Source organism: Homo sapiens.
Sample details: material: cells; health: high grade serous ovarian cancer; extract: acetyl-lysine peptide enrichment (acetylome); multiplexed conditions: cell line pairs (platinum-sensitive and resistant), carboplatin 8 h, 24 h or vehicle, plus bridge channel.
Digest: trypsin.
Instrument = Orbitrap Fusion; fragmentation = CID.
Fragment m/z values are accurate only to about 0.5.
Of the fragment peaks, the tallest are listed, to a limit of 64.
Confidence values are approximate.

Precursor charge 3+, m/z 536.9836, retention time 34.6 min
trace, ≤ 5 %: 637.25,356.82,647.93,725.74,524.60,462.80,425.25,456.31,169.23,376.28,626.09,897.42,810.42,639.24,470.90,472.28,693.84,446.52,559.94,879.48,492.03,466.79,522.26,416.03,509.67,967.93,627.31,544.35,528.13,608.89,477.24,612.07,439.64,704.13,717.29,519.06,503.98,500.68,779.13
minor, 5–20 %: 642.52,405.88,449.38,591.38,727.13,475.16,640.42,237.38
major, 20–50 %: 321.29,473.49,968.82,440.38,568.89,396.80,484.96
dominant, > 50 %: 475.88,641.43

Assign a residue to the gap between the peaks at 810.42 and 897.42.
The spacing of 87.00 matches serine (S), whose residue mass is 87.03.

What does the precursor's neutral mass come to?
Multiplying (m/z − 1.00728) by 3 gives a neutral mass of 1607.929 Da.

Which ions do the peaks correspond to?
y1 at 376.28 | y2 at 473.49 | y2^2 at 237.38 | y4 at 641.43 | y4^2 at 321.29 | y5^2 at 356.82 | b2 at 456.31 | b4 at 640.42 | b5 at 810.42 | b5^2 at 405.88 | b6 at 897.42 | b6^2 at 449.38 | b7^2 at 484.96 | b5-18^2 at 396.80 | b6-18^2 at 440.38 | b7-18^2 at 475.88 | y4 13C at 642.52

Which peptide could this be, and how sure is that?
[+229.1629]-PEPSK[+42.0106]SAPAPK[+229.1629]
Match confidence: 99%